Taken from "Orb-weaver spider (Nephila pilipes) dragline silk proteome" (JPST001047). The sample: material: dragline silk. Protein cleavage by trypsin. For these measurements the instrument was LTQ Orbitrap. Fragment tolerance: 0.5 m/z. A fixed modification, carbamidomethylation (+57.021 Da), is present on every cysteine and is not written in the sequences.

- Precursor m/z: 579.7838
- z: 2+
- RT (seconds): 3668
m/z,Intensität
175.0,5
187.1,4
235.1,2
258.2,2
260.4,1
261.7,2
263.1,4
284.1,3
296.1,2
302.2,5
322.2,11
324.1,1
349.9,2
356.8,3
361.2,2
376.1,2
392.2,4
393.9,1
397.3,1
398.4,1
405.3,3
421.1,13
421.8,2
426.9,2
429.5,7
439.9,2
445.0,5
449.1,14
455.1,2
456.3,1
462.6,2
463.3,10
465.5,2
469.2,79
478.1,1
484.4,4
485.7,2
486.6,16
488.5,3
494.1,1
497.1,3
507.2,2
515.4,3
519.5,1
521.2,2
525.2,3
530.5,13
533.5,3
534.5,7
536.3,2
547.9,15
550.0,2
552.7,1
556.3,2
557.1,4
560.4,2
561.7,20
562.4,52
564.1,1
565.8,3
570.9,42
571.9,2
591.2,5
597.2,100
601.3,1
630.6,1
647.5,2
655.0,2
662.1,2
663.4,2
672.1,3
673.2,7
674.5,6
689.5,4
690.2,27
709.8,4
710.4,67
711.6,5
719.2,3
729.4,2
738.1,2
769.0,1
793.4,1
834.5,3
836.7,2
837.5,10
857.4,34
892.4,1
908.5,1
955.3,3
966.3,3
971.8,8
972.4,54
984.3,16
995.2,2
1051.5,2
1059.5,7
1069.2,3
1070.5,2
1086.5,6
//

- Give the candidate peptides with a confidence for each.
  VSDFLQFM[Oxidation]R [0.99]

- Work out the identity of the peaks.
  m/z 597.2: y_4
m/z 469.2: y_3
m/z 710.4: y_5
m/z 972.4: y_7
m/z 562.4: b_5
m/z 570.9: precursor-H2O 2+
m/z 857.4: y_6
m/z 690.2: b_6
m/z 486.6: y_7 2+
m/z 984.3: b_8
m/z 449.1: b_4
m/z 530.5: y_8 2+
m/z 421.1: a_4
m/z 322.2: y_2
m/z 837.5: b_7
m/z 1059.5: y_8
m/z 711.6: y_5 isotope
m/z 302.2: b_3
m/z 175.0: y_1
m/z 187.1: b_2
m/z 284.1: b_3-H2O

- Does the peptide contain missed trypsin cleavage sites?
  Zero.

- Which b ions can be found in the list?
  b2, b3, b4, b5, b6, b7 and b8.

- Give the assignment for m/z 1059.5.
  The signal at m/z 1059.5 corresponds to y_8, namely the last 8 residues (SDFLQFMR), charge 1+.

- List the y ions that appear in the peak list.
  y1, y2, y3, y4, y5, y6, y7 and y8.